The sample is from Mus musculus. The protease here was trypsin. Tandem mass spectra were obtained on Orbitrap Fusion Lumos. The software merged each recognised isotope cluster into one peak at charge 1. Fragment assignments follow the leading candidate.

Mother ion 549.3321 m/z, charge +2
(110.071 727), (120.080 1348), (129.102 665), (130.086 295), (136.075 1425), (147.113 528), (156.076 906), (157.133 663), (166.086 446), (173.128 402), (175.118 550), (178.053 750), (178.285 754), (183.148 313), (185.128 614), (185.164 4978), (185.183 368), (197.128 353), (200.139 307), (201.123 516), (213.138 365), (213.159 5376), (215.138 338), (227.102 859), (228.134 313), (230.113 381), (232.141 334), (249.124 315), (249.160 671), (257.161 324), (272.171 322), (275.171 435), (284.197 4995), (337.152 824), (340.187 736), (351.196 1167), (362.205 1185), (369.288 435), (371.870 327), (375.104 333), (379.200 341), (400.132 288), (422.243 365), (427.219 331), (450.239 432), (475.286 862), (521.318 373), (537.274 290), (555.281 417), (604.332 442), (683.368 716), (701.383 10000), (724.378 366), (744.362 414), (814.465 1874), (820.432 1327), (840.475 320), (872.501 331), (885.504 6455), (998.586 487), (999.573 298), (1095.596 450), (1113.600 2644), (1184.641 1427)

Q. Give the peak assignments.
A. 129.102 is y1-H2O | 130.086 is y1-NH3 | 147.113 is y1 | 157.133 is internal LA-CO | 173.128 is internal LS-CO | 185.128 is internal LA | 185.164 is a2 | 201.123 is internal LS | 213.159 is b2 | 227.102 is internal PE | 257.161 is y2-H2O | 275.171 is y2 | 284.197 is b3 | 340.187 is internal LPE | 351.196 is y6++ | 362.205 is y3 | 427.219 is internal PELS | 475.286 is y4 | 555.281 is internal PELSQ | 604.332 is y5 | 683.368 is y6-H2O | 701.383 is y6 | 814.465 is y7 | 885.504 is y8 | 998.586 is y9

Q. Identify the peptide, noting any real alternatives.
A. VLALPELSQK
ID confidence: secure
Close rivals: nothing close

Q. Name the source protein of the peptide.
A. Centromere protein Q (Cenpq, Q9CPQ5), residues 208 to 217.